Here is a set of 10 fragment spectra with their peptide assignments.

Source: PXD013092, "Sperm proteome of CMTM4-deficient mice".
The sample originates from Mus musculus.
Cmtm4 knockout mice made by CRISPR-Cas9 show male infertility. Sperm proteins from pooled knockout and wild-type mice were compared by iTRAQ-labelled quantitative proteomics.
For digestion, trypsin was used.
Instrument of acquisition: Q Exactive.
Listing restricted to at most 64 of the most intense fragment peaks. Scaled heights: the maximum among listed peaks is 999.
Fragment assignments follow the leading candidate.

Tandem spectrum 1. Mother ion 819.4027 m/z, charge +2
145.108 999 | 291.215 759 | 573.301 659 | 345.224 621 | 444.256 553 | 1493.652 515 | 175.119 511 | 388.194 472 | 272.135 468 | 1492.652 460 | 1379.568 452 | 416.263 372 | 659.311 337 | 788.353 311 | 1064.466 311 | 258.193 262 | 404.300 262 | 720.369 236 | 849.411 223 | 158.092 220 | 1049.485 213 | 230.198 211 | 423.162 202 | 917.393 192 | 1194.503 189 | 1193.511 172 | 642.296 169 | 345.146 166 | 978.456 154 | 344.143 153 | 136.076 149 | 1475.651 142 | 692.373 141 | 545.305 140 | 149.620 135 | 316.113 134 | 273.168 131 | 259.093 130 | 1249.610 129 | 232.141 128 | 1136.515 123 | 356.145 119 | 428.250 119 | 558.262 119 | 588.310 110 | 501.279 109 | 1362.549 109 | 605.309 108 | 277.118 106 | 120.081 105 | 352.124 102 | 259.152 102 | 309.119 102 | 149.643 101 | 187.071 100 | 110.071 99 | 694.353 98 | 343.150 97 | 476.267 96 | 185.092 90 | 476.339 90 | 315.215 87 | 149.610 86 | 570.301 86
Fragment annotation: 175.119 y(1) +R, 232.141 y(2) +G, 345.224 y(3) +L, 694.353 y(6) +AYD, 1049.485 y(9) +PEE, 1136.515 y(10) +S, 1249.610 y(11) +L, 273.168 b(1) +(+144.10)-Q, 388.194 b(2) +D, 501.279 b(3) +L, 588.310 b(4) +S, 158.092 y(1)-NH3, 605.309 y(5)-H2O, 570.301 b(4)-H2O, 356.145 int(PEE), 136.076 imm(Y), 145.108 tag ion
Match: (+144.10)-QDLSPEEAYDLGR selected as M+1
Probability correct: 99%
Alternative assignments: nothing close
Mods: an iTRAQ 4-plex tag on the N-terminus | Matched intensity: 30% | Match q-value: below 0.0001

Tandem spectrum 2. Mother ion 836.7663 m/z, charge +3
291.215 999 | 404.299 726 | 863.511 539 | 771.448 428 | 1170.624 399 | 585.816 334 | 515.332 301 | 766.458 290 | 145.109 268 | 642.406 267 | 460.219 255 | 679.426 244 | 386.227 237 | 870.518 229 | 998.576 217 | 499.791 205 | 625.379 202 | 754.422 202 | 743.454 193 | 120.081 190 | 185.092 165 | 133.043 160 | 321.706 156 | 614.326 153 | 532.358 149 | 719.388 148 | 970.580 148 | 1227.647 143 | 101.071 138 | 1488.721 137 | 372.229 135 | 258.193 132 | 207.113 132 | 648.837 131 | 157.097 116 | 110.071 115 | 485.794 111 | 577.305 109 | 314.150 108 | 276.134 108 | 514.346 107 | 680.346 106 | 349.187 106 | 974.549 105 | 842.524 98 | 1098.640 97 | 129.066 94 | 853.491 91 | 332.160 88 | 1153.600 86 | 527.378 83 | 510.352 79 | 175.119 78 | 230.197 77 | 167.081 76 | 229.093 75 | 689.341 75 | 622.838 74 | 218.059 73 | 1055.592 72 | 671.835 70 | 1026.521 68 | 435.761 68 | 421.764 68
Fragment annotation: 291.215 y(1) +K(+144.10), 404.299 y(2) +I, 532.358 y(3) +Q, 679.426 y(4) +F, 766.458 y(5) +S, 863.511 y(6) +P, 258.193 b(1) +(+144.10)-L, 527.378 b(3) +LR, 642.406 b(4) +D, 321.706 b(4)++, 771.448 b(5) +E, 386.227 b(5)++, 870.518 b(6) +V, 435.761 b(6)++, 998.576 b(7) +Q, 499.791 b(7)++, 1055.592 b(8) +G, 1170.624 b(9) +N(+0.98), 585.816 b(9)++, 1227.647 b(10) +G, 614.326 b(10)++, 514.346 y(3)-H2O, 515.332 y(3)-NH3, 974.549 y(7)-NH3, 510.352 b(3)-NH3, 625.379 b(4)-NH3, 754.422 b(5)-NH3, 853.491 b(6)-NH3, 1153.600 b(9)-NH3, 577.305 b(9)-NH3++, 230.197 a(1), 743.454 a(5), 842.524 a(6), 970.580 a(7), 157.097 int(PS-CO), 167.081 int(PS-H2O), 185.092 int(PS), 218.059 int(GC(+57.02)), 276.134 int(FQ), 314.150 int(PSF-H2O), 332.160 int(PSF), 460.219 int(QPSF), 101.071 imm(Q), 120.081 imm(F), 133.043 imm(C(cam)), 145.109 tag ion
Match: (+144.10)-LLRDEVQGN(+0.98)GC(+57.02)EQPSFQIK(+144.10) selected as M+1
Probability correct: 90%
Alternative assignments: nothing close
Mods: an iTRAQ 4-plex tag on the N-terminus, deamidation on N9, carbamidomethylation on C11 and an iTRAQ 4-plex tag on K19 | Matched intensity: 84%

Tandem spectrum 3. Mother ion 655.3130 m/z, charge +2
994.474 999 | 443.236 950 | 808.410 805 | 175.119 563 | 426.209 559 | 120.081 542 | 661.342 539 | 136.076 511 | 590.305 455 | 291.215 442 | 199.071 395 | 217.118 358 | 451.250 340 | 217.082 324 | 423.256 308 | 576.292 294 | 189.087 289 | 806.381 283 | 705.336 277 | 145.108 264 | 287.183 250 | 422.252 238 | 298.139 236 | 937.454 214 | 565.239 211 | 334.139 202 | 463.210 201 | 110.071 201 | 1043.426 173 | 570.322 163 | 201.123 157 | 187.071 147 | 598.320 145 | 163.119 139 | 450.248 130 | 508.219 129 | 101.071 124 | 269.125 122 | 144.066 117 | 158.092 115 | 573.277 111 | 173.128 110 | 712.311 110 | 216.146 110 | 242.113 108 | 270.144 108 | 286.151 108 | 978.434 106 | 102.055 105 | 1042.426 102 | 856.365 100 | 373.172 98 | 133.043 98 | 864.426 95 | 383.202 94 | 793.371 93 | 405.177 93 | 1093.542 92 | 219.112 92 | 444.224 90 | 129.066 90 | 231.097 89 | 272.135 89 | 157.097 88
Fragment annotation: 175.119 y(1) +R, 443.236 y(4) +PGN, 590.305 y(5) +F, 661.342 y(6) +A, 808.410 y(7) +F, 937.454 y(8) +E, 994.474 y(9) +G, 1093.542 y(10) +V, 217.082 b(2) +DT, 373.172 b(4) +VG, 158.092 y(1)-NH3, 272.135 y(2)-NH3, 426.209 y(4)-NH3, 573.277 y(5)-NH3, 199.071 b(2)-H2O, 298.139 b(3)-H2O, 189.087 a(2), 157.097 int(VG), 173.128 int(TV-CO), 187.071 int(GE), 201.123 int(TV), 219.112 int(FA), 269.125 int(PGN), 334.139 int(GEF), 405.177 int(GEFA), 102.055 imm(E), 120.081 imm(F)
Match: DTVGEFAFPGNR
Probability correct: 99%
Alternative assignments: nothing close
Mods: none | Matched intensity: 56% | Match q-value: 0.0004

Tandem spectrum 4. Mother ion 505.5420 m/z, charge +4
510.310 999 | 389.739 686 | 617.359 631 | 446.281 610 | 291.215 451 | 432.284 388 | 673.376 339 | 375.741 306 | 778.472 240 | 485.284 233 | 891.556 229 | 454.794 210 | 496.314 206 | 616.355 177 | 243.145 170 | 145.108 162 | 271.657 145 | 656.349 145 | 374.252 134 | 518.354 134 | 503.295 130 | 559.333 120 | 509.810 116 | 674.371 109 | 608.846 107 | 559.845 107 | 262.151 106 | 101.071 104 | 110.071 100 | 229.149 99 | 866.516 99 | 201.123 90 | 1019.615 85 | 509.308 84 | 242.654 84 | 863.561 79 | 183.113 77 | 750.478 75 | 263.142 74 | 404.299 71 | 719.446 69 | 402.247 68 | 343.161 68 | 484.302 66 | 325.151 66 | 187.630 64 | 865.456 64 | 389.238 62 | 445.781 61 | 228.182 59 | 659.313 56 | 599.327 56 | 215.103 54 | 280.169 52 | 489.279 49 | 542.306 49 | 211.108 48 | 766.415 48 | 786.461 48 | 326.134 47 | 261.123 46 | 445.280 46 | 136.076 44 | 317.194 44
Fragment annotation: 291.215 y(1) +K(+144.10), 374.252 y(2) +T(-18.01), 187.630 y(2)++, 559.333 y(4) +GQ, 280.169 y(4)++, 616.355 y(5) +G, 673.376 y(6) +G, 786.461 y(7) +I, 518.354 b(2) +(+144.10)-TK(+144.10), 778.472 b(4) +PY, 389.739 b(4)++, 891.556 b(5) +I, 446.281 b(5)++, 1019.615 b(6) +Q, 510.310 b(6)++, 559.845 b(7)++ +V, 617.359 b(8)++ +D, 484.302 y(3)-H2O, 485.284 y(3)-NH3, 242.654 y(3)-H2O++, 243.145 y(3)-NH3++, 542.306 y(4)-NH3, 271.657 y(4)-NH3++, 599.327 y(5)-NH3, 656.349 y(6)-NH3, 608.846 b(8)-NH3++, 750.478 a(4), 863.561 a(5), 215.103 int(VD), 261.123 int(PY), 343.161 int(QVD), 101.071 imm(Q), 136.076 imm(Y), 145.108 tag ion
Match: (+144.10)-TK(+144.10)PYIQVDIGGGQT(-18.01)K(+144.10)
Probability correct: 90%
Alternative assignments: nothing close
Mods: an iTRAQ 4-plex tag on the N-terminus, an iTRAQ 4-plex tag on K2, dehydration on T14 and an iTRAQ 4-plex tag on K15 | Matched intensity: 69% | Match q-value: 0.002

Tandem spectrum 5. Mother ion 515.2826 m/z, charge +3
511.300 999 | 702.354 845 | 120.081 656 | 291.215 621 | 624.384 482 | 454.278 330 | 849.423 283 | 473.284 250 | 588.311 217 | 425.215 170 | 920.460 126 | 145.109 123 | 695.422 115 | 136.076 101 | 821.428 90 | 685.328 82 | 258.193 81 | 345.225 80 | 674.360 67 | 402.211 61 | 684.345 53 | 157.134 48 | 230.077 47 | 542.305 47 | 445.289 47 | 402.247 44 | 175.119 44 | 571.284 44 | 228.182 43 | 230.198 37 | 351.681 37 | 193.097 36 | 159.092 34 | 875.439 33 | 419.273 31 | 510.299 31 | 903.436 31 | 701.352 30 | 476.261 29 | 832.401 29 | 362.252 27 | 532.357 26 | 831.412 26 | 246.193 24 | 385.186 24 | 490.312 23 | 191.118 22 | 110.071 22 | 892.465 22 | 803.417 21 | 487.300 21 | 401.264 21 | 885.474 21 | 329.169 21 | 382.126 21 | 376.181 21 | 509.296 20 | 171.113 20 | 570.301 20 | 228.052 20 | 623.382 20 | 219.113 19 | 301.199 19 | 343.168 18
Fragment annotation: 291.215 y(1) +K(+144.10), 454.278 y(2) +Y, 511.300 y(3) +G, 624.384 y(4) +L, 695.422 y(5) +A, 258.193 b(1) +(+144.10)-L, 345.225 b(2) +S, 473.284 b(3) +Q, 588.311 b(4) +N(+0.98), 702.354 b(5) +N, 849.423 b(6) +F, 920.460 b(7) +A, 570.301 b(4)-H2O, 571.284 b(4)-NH3, 684.345 b(5)-H2O, 685.328 b(5)-NH3, 831.412 b(6)-H2O, 832.401 b(6)-NH3, 903.436 b(7)-NH3, 230.198 a(1), 445.289 a(3), 674.360 a(5), 821.428 a(6), 892.465 a(7), 171.113 int(LG), 191.118 int(FA-CO), 219.113 int(FA), 230.077 int(N(+0.98)N), 120.081 imm(F), 136.076 imm(Y), 145.109 tag ion
Match: (+144.10)-LSQN(+0.98)NFALGYK(+144.10)
Probability correct: 98%
Alternative assignments: nothing close
Mods: an iTRAQ 4-plex tag on the N-terminus, deamidation on N4 and an iTRAQ 4-plex tag on K11 | Matched intensity: 84% | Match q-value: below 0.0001

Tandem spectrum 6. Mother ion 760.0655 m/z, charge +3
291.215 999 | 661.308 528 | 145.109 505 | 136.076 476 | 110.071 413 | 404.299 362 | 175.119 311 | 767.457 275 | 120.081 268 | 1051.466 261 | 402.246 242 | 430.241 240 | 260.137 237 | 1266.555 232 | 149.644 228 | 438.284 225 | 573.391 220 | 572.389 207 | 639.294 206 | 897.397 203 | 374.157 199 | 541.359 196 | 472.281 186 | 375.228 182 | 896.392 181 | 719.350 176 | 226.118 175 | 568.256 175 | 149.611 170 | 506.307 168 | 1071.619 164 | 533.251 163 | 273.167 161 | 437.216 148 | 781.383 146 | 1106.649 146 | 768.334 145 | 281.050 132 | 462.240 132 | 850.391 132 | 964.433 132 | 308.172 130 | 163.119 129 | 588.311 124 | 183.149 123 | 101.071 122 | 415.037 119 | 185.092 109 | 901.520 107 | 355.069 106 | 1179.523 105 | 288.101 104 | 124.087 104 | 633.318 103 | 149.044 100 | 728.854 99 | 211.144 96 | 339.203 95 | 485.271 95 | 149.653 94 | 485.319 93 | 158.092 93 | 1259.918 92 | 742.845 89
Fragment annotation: 291.215 y(1) +K(+144.10), 404.299 y(2) +L, 541.359 y(3) +H, 767.457 y(5) +PE, 437.216 b(2) +(+144.10)-EY, 568.256 b(3) +M, 639.294 b(4) +A, 768.334 b(5) +E, 896.392 b(6) +Q, 375.228 y(5)-H2O++, 339.203 int(PQL), 101.071 imm(Q), 110.071 imm(H), 136.076 imm(Y), 145.109 tag ion, 897.397 b(6) isotope
Match: (+144.10)-EYMAEQIYPQLPEHLK(+144.10) selected as M+1
Probability correct: 95%
Alternative assignments: nothing close
Mods: an iTRAQ 4-plex tag on the N-terminus and an iTRAQ 4-plex tag on K16 | Matched intensity: 38% | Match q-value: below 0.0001

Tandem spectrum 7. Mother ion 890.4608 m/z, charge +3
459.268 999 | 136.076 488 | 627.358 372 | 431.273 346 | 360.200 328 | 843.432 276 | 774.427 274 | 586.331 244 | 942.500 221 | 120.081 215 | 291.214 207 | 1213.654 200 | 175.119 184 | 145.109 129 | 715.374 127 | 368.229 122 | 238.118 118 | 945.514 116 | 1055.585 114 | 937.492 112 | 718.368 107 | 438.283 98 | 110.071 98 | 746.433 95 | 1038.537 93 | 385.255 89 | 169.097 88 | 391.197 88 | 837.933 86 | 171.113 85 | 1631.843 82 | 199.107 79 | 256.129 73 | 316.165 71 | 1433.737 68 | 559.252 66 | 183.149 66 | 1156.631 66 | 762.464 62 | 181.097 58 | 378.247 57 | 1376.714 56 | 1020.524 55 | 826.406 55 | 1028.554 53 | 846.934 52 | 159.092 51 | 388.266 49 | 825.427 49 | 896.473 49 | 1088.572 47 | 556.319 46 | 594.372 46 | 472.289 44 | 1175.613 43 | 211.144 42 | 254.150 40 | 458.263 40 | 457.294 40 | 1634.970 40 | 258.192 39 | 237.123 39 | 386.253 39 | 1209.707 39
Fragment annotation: 175.119 y(1) +R, 385.255 y(3) +PI, 472.289 y(4) +S, 586.331 y(6) +GG, 715.374 y(7) +E, 843.432 y(8) +Q, 942.500 y(9) +V, 1055.585 y(10) +L, 1156.631 y(11) +T, 1213.654 y(12) +G, 1376.714 y(13) +Y, 1433.737 y(14) +G, 1631.843 y(16) +PT, 360.200 b(3) +(+144.10)-GTG, 459.268 b(4) +V, 556.319 b(5) +P, 627.358 b(6) +A, 774.427 b(7) +F, 937.492 b(8) +Y, 1038.537 b(9) +T, 368.229 y(3)-NH3, 825.427 y(8)-H2O, 826.406 y(8)-NH3, 1020.524 b(9)-H2O, 431.273 a(4), 746.433 a(7), 169.097 int(PA), 171.113 int(TP-CO), 181.097 int(TP-H2O), 183.149 int(PI-CO), 199.107 int(TP), 211.144 int(PI), 238.118 int(PTG-H2O), 254.150 int(GVP), 256.129 int(PTG), 316.165 int(PAF), 120.081 imm(F), 136.076 imm(Y), 145.109 tag ion
Match: (+144.10)-GTGVPAFYTPTGYGTLVQEGGSPIR
Probability correct: 99%
Alternative assignments: nothing close
Mods: an iTRAQ 4-plex tag on the N-terminus | Matched intensity: 79% | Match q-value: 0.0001 | Specificity: one end was not made by the enzyme

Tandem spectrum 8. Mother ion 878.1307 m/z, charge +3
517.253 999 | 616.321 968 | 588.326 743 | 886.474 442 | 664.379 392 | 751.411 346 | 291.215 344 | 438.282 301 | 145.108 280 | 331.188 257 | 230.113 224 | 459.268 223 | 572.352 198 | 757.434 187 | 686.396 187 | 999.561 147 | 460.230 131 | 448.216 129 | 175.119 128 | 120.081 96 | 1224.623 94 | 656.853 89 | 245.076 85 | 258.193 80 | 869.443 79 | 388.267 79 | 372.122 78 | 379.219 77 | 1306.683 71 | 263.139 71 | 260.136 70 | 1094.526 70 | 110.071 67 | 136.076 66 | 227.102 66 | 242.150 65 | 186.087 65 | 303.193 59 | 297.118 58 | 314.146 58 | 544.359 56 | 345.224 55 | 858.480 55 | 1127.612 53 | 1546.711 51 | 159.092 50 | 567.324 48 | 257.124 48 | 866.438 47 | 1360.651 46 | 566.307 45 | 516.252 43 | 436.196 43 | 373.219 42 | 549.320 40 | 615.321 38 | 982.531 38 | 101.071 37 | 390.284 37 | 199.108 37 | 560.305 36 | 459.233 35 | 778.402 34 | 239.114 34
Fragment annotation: 291.215 y(1) +K(+144.10), 438.282 y(2) +F, 567.324 y(3) +E, 664.379 y(4) +P, 751.411 y(5) +S, 866.438 y(6) +N(+0.98), 1094.526 y(9) +GGN, 258.193 b(1) +(+144.10)-I, 345.224 b(2) +S, 459.268 b(3) +N, 572.352 b(4) +I, 686.396 b(5) +N, 757.434 b(6) +A, 886.474 b(7) +E, 999.561 b(8) +I, 1127.612 b(9) +Q, 549.320 y(3)-H2O, 869.443 b(7)-NH3, 982.531 b(8)-NH3, 544.359 a(4), 858.480 a(7), 314.146 int(QQG), 101.071 imm(Q), 120.081 imm(F), 145.108 tag ion
Match: (+144.10)-ISNINAEIQQGLLGGNN(+0.98)SPEFK(+144.10)
Probability correct: 98%
Alternative assignments: nothing close
Mods: an iTRAQ 4-plex tag on the N-terminus, deamidation on N17 and an iTRAQ 4-plex tag on K22 | Matched intensity: 42% | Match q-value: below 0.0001

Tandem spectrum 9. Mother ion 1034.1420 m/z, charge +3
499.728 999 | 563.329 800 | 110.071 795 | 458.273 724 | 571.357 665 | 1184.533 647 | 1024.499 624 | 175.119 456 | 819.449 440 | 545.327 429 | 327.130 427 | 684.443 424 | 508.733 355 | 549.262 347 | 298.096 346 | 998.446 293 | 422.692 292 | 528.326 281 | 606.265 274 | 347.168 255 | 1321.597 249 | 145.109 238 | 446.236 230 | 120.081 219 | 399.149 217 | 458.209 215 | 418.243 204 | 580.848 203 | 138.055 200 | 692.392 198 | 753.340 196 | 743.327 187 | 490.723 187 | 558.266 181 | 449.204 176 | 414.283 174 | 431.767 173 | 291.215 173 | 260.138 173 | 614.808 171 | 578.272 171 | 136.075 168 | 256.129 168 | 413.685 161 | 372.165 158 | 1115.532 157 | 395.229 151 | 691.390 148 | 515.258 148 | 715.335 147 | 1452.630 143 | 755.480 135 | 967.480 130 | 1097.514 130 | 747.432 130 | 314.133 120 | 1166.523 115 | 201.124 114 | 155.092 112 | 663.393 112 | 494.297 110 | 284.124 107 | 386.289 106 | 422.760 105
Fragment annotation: 175.119 y(1) +R, 563.329 y(4) +QFL, 967.480 y(8), 1024.499 y(9) +G, 1184.533 y(10) +C(+57.02), 1321.597 y(11) +H, 1452.630 y(12) +M, 260.138 b(1) +(+144.10)-N(+0.98), 347.168 b(2) +S, 446.236 b(3) +V, 606.265 b(4) +C(+57.02), 743.327 b(5) +H, 372.165 b(5)++, 422.692 b(6)++ +T, 458.209 b(7)++ +A, 508.733 b(8)++ +T, 1115.532 b(9) +V, 558.266 b(9)++, 614.808 b(10)++ +I, 1166.523 y(10)-H2O, 413.685 b(6)-H2O++, 449.204 b(7)-H2O++, 998.446 b(8)-H2O, 499.728 b(8)-H2O++, 1097.514 b(9)-H2O, 549.262 b(9)-H2O++, 418.243 a(3), 578.272 a(4), 715.335 a(5), 201.124 int(TV), 298.096 int(C(+57.02)H), 110.071 imm(H), 120.081 imm(F), 145.109 tag ion
Match: (+144.10)-N(+0.98)SVC(+57.02)HTATVIANSFMHC(+57.02)GTTSDQFLR selected as M+1
Probability correct: 90%
Alternative assignments: nothing close
Mods: an iTRAQ 4-plex tag on the N-terminus, deamidation on N1, carbamidomethylation on C4 and carbamidomethylation on C17 | Matched intensity: 59%

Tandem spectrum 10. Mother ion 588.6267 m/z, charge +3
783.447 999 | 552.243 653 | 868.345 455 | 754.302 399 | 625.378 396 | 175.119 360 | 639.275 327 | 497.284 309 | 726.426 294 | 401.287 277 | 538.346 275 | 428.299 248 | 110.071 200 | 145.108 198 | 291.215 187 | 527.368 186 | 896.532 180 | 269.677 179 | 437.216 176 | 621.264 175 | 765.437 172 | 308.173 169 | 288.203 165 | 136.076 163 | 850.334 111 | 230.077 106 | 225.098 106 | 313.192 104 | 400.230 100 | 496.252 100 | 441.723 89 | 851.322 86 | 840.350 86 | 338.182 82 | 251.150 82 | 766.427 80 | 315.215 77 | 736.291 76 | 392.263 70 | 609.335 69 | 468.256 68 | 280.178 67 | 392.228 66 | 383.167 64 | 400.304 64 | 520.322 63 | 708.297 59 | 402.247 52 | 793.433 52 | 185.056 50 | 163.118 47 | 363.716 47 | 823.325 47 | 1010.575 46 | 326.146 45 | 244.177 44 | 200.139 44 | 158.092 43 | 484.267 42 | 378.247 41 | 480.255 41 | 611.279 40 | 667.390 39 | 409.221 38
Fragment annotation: 175.119 y(1) +R, 288.203 y(2) +L, 401.287 y(3) +L, 538.346 y(4) +H, 269.677 y(4)++, 625.378 y(5) +S, 313.192 y(5)++, 726.426 y(6) +T, 363.716 y(6)++, 783.447 y(7) +G, 392.228 y(7)++, 896.532 y(8) +L, 1010.575 y(9) +N, 308.173 b(1) +(+144.10)-Y, 437.216 b(2) +E, 552.243 b(3) +D, 639.275 b(4) +S, 754.302 b(5) +N(+0.98), 868.345 b(6) +N, 158.092 y(1)-NH3, 765.437 y(7)-H2O, 766.427 y(7)-NH3, 621.264 b(4)-H2O, 736.291 b(5)-H2O, 850.334 b(6)-H2O, 851.322 b(6)-NH3, 280.178 a(1), 409.221 a(2), 611.279 a(4), 840.350 a(6), 225.098 int(SH), 230.077 int(N(+0.98)N), 251.150 int(HL), 326.146 int(TSH), 338.182 int(SHL), 383.167 int(GTSH), 110.071 imm(H), 136.076 imm(Y), 145.108 tag ion
Match: (+144.10)-YEDSN(+0.98)NLGTSHLLR
Probability correct: 99%
Alternative assignments: nothing close
Mods: an iTRAQ 4-plex tag on the N-terminus and deamidation on N5 | Matched intensity: 78% | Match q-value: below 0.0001